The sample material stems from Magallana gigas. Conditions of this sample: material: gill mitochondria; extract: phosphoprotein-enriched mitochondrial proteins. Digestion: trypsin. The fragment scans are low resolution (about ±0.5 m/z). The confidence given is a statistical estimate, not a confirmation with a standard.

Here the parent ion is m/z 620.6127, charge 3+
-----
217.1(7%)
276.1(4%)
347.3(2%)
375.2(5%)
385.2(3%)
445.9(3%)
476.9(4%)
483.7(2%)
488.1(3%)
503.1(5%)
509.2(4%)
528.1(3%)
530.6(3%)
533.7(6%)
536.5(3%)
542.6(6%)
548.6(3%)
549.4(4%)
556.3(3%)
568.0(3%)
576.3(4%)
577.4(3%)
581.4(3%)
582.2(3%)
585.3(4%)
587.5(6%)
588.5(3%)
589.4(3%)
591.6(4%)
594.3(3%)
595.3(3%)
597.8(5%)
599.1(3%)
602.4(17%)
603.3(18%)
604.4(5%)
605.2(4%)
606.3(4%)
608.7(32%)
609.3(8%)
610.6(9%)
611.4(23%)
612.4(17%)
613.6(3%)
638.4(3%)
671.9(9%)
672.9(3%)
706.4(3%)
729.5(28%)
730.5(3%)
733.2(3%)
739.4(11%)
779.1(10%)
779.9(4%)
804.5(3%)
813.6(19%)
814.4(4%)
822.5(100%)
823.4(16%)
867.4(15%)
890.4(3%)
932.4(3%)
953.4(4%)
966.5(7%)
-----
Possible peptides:
* SESVDIDHSPSTDNQTK (probable, 90%)
Chemical formula: C74H118N22O34
Monoisotopic mass: 1858.8181 Da
Precursor neutral mass: 1858.816 Da
Residues the ladder does not order: S1-E2, I6-S9, P10-S11, T12-K17
Marked peaks:
706.4  y6
890.4  y8
445.9  y8^2+
671.9  y12^2+
729.5  y13^2+
779.1  y14^2+
822.5  y15^2+
217.1  b2
813.6  y15-18^2+
276.1  a3
603.3  a6